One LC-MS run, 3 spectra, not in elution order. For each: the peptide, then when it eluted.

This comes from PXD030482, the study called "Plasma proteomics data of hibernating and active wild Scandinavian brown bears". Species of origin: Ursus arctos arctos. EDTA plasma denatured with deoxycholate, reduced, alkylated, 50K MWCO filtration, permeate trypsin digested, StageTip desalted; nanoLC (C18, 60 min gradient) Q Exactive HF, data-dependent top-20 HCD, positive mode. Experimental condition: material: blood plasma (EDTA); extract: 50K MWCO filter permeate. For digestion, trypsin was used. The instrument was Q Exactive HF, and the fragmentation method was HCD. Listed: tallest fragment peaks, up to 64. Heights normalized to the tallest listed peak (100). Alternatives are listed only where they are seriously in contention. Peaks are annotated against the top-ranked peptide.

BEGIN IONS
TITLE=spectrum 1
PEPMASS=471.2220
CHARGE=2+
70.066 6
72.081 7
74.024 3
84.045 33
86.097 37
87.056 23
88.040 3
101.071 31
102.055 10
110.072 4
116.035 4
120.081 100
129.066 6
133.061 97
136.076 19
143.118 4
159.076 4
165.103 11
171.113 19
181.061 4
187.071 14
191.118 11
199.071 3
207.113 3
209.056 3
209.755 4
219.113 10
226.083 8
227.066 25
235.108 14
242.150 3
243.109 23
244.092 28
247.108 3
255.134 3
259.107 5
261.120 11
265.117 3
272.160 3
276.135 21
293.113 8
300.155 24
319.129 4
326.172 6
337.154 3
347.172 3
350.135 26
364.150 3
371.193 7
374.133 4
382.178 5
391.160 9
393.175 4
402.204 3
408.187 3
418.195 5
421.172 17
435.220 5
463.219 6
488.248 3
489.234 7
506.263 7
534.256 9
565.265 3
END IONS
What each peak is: 133.061 y1 +N | 261.120 y2 +Q | 408.187 y3 +F | 171.113 b2 +LG | 300.155 b3 +E | 463.219 b4 +Y | 534.256 b5 +A | 116.035 y1-NH3 | 243.109 y2-H2O | 244.092 y2-NH3 | 391.160 y3-NH3 | 143.118 a2 | 272.160 a3 | 506.263 a5 | 159.076 GE-CO internal | 187.071 GE internal | 191.118 AF-CO internal | 207.113 YA-CO internal | 219.113 AF internal | 235.108 YA internal | 265.117 EY-CO internal | 276.135 FQ internal | 293.113 EY internal | 347.172 AFQ internal | 350.135 GEY internal | 364.150 EYA internal | 382.178 YAF internal | 421.172 GEYA internal | 84.045 E-H2O immonium | 86.097 L/I immonium | 87.056 N immonium | 101.071 Q immonium | 102.055 E immonium | 120.081 F immonium | 136.076 Y immonium
Ranked matches:
1. LGEYAFQN 99%
Recorded at 30.1 min

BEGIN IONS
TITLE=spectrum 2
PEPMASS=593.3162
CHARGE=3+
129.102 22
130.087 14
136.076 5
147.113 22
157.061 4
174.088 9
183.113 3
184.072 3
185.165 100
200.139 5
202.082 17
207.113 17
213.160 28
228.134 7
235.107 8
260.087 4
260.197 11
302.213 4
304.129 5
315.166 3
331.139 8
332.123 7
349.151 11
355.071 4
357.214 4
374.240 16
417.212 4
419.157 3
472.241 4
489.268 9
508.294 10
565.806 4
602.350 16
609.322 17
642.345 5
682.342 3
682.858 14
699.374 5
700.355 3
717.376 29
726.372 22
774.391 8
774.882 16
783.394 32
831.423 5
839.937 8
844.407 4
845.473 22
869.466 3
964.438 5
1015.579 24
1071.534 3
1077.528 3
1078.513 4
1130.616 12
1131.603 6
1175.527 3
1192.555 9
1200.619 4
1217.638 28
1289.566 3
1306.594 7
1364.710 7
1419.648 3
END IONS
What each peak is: 147.113 y1 +K | 260.197 y2 +L | 374.240 y3 +N | 489.268 y4 +D | 602.350 y5 +L | 717.376 y6 +N[Deamidated] | 845.473 y7 +K | 1015.579 y9 +GL | 508.294 y9^2 | 1130.616 y10 +D | 565.806 y10^2 | 1217.638 y11 +S | 609.322 y11^2 | 1364.710 y12 +F | 682.858 y12^2 | 726.372 y13^2 +S | 783.394 y14^2 +N | 839.937 y15^2 +L | 213.160 b2 +VL | 129.102 y1-H2O | 130.087 y1-NH3 | 357.214 y3-NH3 | 472.241 y4-NH3 | 699.374 y6-H2O | 700.355 y6-NH3 | 1200.619 y11-NH3 | 774.391 y14-H2O^2 | 774.882 y14-NH3^2 | 831.423 y15-NH3^2 | 185.165 a2 | 174.088 NS-CO internal | 184.072 NS-H2O internal | 200.139 LN-CO internal | 202.082 NS internal | 207.113 SF-CO internal | 228.134 LN internal | 235.107 SF internal | 260.087 SDG internal | 315.166 LNS internal | 331.139 NSF-H2O internal | 349.151 NSF internal
Ranked matches:
1. VLNSFSDGLKN[Deamidated]LDNLK 99%
Recorded at 32.7 min

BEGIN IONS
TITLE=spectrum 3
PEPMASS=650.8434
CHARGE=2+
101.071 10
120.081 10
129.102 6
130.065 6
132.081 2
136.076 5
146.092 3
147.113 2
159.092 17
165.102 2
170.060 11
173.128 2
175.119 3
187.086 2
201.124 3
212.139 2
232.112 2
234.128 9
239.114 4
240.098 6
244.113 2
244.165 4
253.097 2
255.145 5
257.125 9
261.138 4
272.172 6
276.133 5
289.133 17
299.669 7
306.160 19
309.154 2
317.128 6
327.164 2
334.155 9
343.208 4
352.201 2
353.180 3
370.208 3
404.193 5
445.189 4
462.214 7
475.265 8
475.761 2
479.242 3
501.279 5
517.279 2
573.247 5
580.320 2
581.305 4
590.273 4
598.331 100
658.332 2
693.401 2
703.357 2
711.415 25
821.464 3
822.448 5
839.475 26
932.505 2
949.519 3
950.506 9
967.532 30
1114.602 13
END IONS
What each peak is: 175.119 y1 +R | 272.172 y2 +P | 343.208 y3 +A | 501.279 y5 +GT | 598.331 y6 +P | 299.669 y6^2 | 711.415 y7 +L | 839.475 y8 +Q | 967.532 y9 +Q | 1114.602 y10 +F | 334.155 b2 +WF | 462.214 b3 +Q | 590.273 b4 +Q | 703.357 b5 +L | 255.145 y2-NH3 | 580.320 y6-H2O | 581.305 y6-NH3 | 693.401 y7-H2O | 821.464 y8-H2O | 822.448 y8-NH3 | 949.519 y9-H2O | 950.506 y9-NH3 | 475.265 y9-H2O^2 | 475.761 y9-NH3^2 | 445.189 b3-NH3 | 573.247 b4-NH3 | 306.160 a2 | 257.125 QQ internal | 276.133 FQ internal | 327.164 PGTA internal | 370.208 QQL internal | 404.193 FQQ internal | 517.279 FQQL internal | 101.071 Q immonium | 120.081 F immonium | 159.092 W immonium
Ranked matches:
1. WFQQLPGTAPR 99%
Recorded at 29.5 min